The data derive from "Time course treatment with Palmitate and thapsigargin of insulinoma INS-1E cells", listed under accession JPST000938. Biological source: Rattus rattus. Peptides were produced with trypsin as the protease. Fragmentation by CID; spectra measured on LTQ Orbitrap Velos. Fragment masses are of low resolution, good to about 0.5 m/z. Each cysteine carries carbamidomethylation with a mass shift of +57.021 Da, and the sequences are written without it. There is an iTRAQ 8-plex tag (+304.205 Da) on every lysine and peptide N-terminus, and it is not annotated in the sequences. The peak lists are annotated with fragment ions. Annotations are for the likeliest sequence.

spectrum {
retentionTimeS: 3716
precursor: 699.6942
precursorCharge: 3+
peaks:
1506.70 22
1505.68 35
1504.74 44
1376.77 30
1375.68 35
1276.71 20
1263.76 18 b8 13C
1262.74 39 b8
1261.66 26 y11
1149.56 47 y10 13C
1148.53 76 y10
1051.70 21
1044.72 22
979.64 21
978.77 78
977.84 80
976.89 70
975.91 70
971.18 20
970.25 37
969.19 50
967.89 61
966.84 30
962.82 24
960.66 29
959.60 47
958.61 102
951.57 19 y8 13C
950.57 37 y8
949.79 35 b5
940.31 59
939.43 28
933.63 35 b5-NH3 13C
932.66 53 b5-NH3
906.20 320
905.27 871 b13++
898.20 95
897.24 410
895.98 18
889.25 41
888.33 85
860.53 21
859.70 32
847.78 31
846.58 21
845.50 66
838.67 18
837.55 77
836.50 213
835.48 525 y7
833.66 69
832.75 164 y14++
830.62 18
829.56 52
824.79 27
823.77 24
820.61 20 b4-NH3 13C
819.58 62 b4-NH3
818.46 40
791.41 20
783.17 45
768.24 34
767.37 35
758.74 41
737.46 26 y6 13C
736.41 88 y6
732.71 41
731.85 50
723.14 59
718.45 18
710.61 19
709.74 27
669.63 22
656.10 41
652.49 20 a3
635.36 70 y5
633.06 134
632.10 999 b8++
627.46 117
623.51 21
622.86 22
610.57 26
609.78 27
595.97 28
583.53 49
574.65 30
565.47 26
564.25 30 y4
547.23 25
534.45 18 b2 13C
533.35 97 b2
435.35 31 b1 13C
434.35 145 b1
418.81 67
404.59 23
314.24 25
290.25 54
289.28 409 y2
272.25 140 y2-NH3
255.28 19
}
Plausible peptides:
* EVFRLPTDVTACDNR 0.99
Mods: only the fixed ones
Formula: C82[13C]7H145N26[15N]O29S
Monoisotopic mass: 2096.0627 Da
Precursor mass error: -0.9 ppm
Bonds covered: 10 of 14
Source protein: NudC domain-containing protein 1 (Nudcd1, A0A9K3Y8F7)
Neutral mass: 2096.061 Da
Order not fixed by the main ion series: F3-R4, P6-T7, C12-D13, N14-R15